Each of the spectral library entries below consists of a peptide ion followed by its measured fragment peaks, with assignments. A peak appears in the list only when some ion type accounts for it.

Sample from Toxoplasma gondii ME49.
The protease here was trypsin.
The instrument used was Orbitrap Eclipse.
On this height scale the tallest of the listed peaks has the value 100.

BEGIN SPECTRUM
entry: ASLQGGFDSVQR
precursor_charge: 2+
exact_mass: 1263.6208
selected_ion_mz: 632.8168
m/e,abundance,assignment
101.070,6,imm(Q)
120.080,6,imm(F)
159.076,3,b2
173.129,5,int(SL-CO)
175.119,9,y1
201.124,4,int(SL)
242.150,10,int(LQ)
254.149,11,b3-H2O
286.150,3,y2-NH3
303.178,4,y2
488.236,15,y9-H2O²⁺
489.279,21,y4
604.309,13,y5
751.367,8,y6
790.393,4,y7-H2O
808.396,20,y7
865.416,100,y8
975.466,4,y9-H2O
976.448,25,y9-NH3
993.474,29,y9
1106.560,3,y10
END SPECTRUM
Conf.: 99%

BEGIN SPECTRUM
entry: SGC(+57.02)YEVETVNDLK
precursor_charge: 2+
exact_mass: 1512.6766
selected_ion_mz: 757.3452
m/e,abundance,assignment
129.102,10,y1-H2O
130.085,8,y1-NH3
133.043,61,imm(C(cam))
136.075,28,imm(Y)
147.113,15,y1
218.058,10,int(GC(+57.02))
260.197,22,y2
277.096,11,a3
293.113,14,int(YE)
296.106,22,int(C(+57.02)Y-CO)
305.092,77,b3
324.102,10,int(C(+57.02)Y)
375.228,10,y3
430.193,8,int(TVND)
453.146,13,int(C(+57.02)YE)
489.269,40,y4
588.337,20,y5
597.198,13,b5
689.383,41,y6
800.418,14,y7-H2O
818.426,92,y7
917.494,100,y8
1028.527,18,y9-H2O
1046.539,85,y9
1209.601,76,y10
END SPECTRUM
Conf.: 99%